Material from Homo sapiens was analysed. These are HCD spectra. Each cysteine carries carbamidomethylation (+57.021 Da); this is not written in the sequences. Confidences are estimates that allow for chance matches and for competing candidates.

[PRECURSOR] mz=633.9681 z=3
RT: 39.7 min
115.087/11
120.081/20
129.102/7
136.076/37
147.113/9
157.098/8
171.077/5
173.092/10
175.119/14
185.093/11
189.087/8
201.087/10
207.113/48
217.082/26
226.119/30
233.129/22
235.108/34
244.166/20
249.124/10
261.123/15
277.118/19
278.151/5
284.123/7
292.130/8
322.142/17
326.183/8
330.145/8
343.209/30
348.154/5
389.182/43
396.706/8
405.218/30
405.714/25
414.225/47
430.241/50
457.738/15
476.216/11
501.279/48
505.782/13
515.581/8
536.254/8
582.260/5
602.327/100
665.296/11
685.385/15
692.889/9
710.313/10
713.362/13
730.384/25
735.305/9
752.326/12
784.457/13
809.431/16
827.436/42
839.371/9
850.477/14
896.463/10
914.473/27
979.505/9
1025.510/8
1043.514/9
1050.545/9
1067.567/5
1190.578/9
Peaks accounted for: Imm-F = 120.081 | Imm-Y = 136.076 | internal-SP-28 = 157.098 | internal-TA = 173.092 | y(1) = 175.119 | internal-SP = 185.093 | internal-ES-28 = 189.087 | a(2) = 207.113 | internal-ES = 217.082 | internal-PQ = 226.119 | internal-PY-28 = 233.129 | b(2) = 235.108 | internal-FE-28 = 249.124 | internal-PY = 261.123 | internal-FE = 277.118 | internal-YQ = 292.130 | b(3) = 322.142 | y(3)-17 = 326.183 | internal-YSP-18 = 330.145 | y(3) = 343.209 | internal-YSP = 348.154 | internal-PYQ = 389.182 | y(8)-18^2 = 405.218 | y(8)-17^2 = 405.714 | y(8)^2 = 414.225 | y(4) = 430.241 | y(9)^2 = 457.738 | internal-SPYQ = 476.216 | y(5) = 501.279 | internal-PYQF = 536.254 | b(5) = 582.260 | y(6) = 602.327 | internal-PYQFE = 665.296 | b(6) = 710.313 | y(7)-17 = 713.362 | y(7) = 730.384 | internal-PYQFES = 752.326 | y(8)-18 = 809.431 | y(8) = 827.436 | b(7)-18 = 839.371 | y(9)-18 = 896.463 | y(9) = 914.473 | y(10)-18 = 1025.510 | y(10) = 1043.514 | y(11) = 1190.578
Proposed peptides:
* AYSPYQFESPQTASPAR (prob. 99%)
Chemical formula: C85H122N22O28
Precursor mass error: +1.4 ppm
Share of listed intensity explained: 84%
Bond coverage: 13 of 16
Protein: Insulin-like peptide INSL6 (INSL6, Q9Y581)
Location: 74-90
Protein's organism: Homo sapiens
Observed mass: 1898.882 Da